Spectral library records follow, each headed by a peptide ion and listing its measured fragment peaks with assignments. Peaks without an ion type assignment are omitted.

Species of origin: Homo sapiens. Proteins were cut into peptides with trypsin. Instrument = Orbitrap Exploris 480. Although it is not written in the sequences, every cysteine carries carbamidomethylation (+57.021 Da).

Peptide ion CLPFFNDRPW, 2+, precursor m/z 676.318
Masse 120.081, Int. 102 (imm(F))
Masse 133.043, Int. 109 (a1)
Masse 159.092, Int. 28 (imm(W))
Masse 217.133, Int. 237 (internal PF-CO)
Masse 245.128, Int. 157 (internal PF)
Masse 246.127, Int. 999 (a2)
Masse 274.122, Int. 123 (b2)
Masse 302.150, Int. 43 (y2)
Masse 371.176, Int. 22 (b3)
Masse 392.195, Int. 22 (internal PFF)
Masse 458.251, Int. 102 (y3)
Masse 491.231, Int. 16 (y7++)
Masse 539.759, Int. 261 (y8++)
Masse 573.278, Int. 39 (y4)
Masse 687.323, Int. 132 (y5)
Masse 761.340, Int. 14 (b6-H2O)
Masse 777.365, Int. 61 (internal PFFNDR)
Masse 834.390, Int. 377 (y6)
Masse 981.459, Int. 250 (y7)
Masse 1061.490, Int. 34 (y8-NH3)
Masse 1078.512, Int. 917 (y8)
Estimated confidence: 99%